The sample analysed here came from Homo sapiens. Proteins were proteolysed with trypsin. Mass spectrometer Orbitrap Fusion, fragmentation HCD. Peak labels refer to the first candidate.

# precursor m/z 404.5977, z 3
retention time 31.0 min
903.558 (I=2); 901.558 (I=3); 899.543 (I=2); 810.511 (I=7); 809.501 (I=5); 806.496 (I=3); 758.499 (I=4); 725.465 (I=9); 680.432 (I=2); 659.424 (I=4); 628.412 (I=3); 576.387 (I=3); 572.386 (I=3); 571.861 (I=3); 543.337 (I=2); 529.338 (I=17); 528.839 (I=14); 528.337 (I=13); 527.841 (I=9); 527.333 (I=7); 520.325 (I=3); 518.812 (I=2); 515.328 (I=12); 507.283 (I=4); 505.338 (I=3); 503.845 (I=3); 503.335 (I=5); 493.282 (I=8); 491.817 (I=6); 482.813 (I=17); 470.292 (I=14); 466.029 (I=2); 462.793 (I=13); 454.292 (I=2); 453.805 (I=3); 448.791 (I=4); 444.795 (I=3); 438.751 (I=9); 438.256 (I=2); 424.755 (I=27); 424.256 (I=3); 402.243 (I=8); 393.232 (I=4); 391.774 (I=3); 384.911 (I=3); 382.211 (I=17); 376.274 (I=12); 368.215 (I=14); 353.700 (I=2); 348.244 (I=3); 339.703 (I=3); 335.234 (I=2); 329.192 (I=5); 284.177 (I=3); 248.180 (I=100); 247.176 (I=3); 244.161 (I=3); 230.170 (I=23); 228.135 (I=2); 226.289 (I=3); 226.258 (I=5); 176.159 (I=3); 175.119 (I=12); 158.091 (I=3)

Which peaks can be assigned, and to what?
175.119  y1 +R
402.243  y3 +NI
515.328  y4 +L
628.412  y5 +L
725.465  y6 +P
244.161  b2 2+ +[+229.1629]-TR
462.793  b6 2+
158.091  y1-NH3
470.292  b2-NH3
284.177  b3-NH3 2+
680.432  b4-NH3
230.170  tag ion

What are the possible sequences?
[+229.1629]-TRPLLNIR
Estimated confidence: near certain

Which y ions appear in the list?
y1, y3, y4, y5 and y6.

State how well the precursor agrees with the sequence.
The expected m/z is 404.5977, making the error 0.0 ppm.